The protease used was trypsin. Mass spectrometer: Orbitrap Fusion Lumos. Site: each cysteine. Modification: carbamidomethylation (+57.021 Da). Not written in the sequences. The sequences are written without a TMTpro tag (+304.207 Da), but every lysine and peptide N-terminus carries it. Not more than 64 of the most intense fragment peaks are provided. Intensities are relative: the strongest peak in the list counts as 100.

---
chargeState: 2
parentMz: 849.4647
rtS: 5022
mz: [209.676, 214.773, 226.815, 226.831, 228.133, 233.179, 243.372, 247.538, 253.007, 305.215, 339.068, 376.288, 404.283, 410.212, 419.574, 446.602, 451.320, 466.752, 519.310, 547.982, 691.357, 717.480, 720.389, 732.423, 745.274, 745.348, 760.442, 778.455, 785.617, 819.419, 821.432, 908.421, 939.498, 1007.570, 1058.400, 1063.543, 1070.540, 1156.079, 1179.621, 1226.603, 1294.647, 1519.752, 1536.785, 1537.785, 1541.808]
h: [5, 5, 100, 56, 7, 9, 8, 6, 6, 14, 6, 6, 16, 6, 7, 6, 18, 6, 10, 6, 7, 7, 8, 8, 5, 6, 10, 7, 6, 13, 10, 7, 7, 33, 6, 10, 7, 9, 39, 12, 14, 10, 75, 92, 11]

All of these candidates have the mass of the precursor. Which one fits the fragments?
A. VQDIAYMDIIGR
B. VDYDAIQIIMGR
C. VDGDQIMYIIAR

Answer: C
In terms of matched b and y ions, the counts are 3 for A, 4 for B and 9 for C.

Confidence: 0.99
Ion assignments:
m/z 305.22: tag ion
m/z 376.29: a1
m/z 404.28: b1
m/z 519.31: b2
m/z 691.36: b4
m/z 819.42: b5
m/z 1007.57: y8
m/z 1063.54: b7
m/z 1179.62: y10
m/z 1226.60: b8
m/z 1294.65: y11